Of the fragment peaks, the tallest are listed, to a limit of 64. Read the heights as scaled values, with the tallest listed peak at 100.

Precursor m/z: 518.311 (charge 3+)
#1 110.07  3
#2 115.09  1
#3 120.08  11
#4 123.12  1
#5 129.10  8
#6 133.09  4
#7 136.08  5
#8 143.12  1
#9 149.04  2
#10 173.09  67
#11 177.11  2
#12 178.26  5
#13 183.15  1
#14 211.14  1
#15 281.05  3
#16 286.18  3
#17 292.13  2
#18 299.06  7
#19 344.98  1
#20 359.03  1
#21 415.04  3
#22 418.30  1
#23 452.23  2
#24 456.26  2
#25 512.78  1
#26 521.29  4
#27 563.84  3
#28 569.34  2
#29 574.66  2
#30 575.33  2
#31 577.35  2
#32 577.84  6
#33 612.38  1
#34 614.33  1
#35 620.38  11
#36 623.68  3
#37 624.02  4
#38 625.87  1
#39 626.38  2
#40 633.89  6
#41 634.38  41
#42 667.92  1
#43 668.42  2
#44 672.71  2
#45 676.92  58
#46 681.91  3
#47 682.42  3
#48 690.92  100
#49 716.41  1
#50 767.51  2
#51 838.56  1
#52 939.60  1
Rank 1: SREIQTAVRLLLPG
Confidence: secure
Modified residues: none | Chemical formula: C68H121N21O20 | Bonds covered: 7 of 13 | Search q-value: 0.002 | Precursor neutral mass: 1551.911 Da | Residues whose order the peaks leave open: S1-Q5, V8-R9, P13-G14
Interpreted peaks: [(173.09, "y2 +PG"), (286.18, "y3 +L"), (767.51, "y7"), (838.56, "y8 +A"), (939.60, "y9 +T"), (614.33, "b5"), (521.29, "b9^2"), (577.84, "b10^2 +L"), (634.38, "b11^2 +L"), (690.92, "b12^2 +L"), (512.78, "b9-17^2"), (681.91, "b12-18^2"), (183.15, "int(LP-28)"), (211.14, "int(LP)"), (682.42, "b12-18^2 isotope")]

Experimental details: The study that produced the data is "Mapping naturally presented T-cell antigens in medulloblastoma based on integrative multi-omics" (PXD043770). Sample: Homo sapiens. Conditions of this sample: material: brain tumor tissue; clinical group: medulloblastoma; extract: HLA class II immunoprecipitation (Tü39 and L243). There was no protease digestion in this experiment. The instrument in this experiment was Orbitrap Fusion Lumos; ions were fragmented by HCD.